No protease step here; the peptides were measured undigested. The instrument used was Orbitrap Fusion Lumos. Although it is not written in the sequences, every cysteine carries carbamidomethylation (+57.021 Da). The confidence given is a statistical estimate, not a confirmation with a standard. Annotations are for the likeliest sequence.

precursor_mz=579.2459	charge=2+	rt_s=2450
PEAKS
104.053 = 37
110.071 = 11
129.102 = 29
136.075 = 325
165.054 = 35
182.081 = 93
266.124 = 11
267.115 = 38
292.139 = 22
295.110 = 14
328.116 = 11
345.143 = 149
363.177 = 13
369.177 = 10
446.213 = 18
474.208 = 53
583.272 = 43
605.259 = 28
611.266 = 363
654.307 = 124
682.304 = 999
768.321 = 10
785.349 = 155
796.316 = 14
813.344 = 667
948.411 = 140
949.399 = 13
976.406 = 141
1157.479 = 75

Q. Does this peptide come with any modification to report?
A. Yes - cyclisation to pyroglutamate on the N-terminus.

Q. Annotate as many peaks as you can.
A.
104.05 → imm M
110.07 → imm H
136.08 → imm Y
182.08 → y1
266.12 → int HQ
267.12 → int MY-CO
295.11 → int MY
345.14 → y2
363.18 → int PHQ
446.21 → a4
474.21 → b4
583.27 → a5
611.27 → b5
654.31 → a6
682.30 → b6
785.35 → a7
796.32 → b7-NH3
813.34 → b7
948.41 → a8
949.40 → y7
976.41 → b8
1157.48 → prec

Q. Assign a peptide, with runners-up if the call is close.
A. [Gln->pyro-Glu]-QPHQHAMYY
ID confidence: 99%
Other candidates: n/a

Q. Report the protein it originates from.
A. Insulin-degrading enzyme (IDE, P14735, Homo sapiens), residues 677 to 685.

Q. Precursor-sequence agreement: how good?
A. Calculated m/z 579.2453 implies an error of +1.1 ppm.